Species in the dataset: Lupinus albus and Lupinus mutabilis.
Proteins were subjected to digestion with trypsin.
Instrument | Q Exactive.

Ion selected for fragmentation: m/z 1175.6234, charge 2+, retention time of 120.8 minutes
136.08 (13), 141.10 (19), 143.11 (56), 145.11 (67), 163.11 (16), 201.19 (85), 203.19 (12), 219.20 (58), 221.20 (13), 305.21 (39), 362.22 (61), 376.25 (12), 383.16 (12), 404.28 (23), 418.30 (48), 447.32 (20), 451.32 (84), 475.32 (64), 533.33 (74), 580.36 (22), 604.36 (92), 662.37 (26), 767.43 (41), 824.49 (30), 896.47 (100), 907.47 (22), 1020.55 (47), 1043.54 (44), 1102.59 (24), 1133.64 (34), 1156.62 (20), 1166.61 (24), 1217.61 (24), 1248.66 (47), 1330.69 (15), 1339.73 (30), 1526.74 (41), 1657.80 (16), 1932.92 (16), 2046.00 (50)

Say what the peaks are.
[(136.08, "Y immonium"), (305.21, "tag ion"), (418.30, "b1"), (451.32, "y1"), (533.33, "b2"), (580.36, "y2"), (662.37, "b3"), (824.49, "y4"), (907.47, "b6"), (1020.55, "b7"), (1102.59, "y6"), (1133.64, "b8"), (1166.61, "precursor-H2O++"), (1217.61, "y7"), (1248.66, "b9"), (1330.69, "y8"), (1526.74, "b11"), (1657.80, "b12"), (1932.92, "y14")]

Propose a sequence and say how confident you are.
(+304.21)-LDESTGLIDYDMLEK(+304.21) 0.99

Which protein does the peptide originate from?
Serine hydroxymethyltransferase (Lalb_Chr20g0117671, A0A6A4NPE8, Lupinus albus), residues 230 to 244 (other genes whose proteins hold it: 5).

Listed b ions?
b1, b2, b3, b6, b7, b8, b9, b11 and b12.